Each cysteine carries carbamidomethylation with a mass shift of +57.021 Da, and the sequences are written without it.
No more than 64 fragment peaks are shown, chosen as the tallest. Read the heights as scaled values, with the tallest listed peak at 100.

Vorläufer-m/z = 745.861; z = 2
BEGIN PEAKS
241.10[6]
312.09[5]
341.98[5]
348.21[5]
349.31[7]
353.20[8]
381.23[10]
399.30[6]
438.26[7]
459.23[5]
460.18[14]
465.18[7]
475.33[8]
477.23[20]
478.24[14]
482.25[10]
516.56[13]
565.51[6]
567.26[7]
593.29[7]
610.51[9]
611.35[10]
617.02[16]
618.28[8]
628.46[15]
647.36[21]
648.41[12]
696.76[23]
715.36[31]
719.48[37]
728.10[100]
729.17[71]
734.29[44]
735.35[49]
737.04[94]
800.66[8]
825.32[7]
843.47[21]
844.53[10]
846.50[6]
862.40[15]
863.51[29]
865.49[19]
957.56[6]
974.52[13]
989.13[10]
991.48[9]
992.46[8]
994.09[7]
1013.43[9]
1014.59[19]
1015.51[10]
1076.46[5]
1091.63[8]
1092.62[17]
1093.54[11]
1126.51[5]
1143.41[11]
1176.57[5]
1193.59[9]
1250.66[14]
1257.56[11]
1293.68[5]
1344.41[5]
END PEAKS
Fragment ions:
348.21 → y(3)+ +SNK
477.23 → y(4)+ +E
865.49 → y(7)+ +QM(+15.99)L
611.35 → y(10)++ +DLK
1014.59 → b(8)+
1143.41 → b(9)+ +E
459.23 → y(4)-H2O+
460.18 → y(4)-NH3+
1126.51 → b(9)-NH3+
737.04 → prec-H2O++
1015.51 → b(8)+ 13C
Ranked matches:
- (+26.02)-NEDLKQM(+15.99)LESNK [75%]
Observed mass: 1489.707 Da

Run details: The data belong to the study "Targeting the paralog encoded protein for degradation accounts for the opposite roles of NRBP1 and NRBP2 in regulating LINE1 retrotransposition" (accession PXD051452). Organism(s): Homo sapiens. Sample details: strain: MCF-7; material: cells; extract: immunoprecipitate, in-gel trypsin digest. The proteins underwent trypsin digestion. Fragment m/z values are accurate only to about 0.5.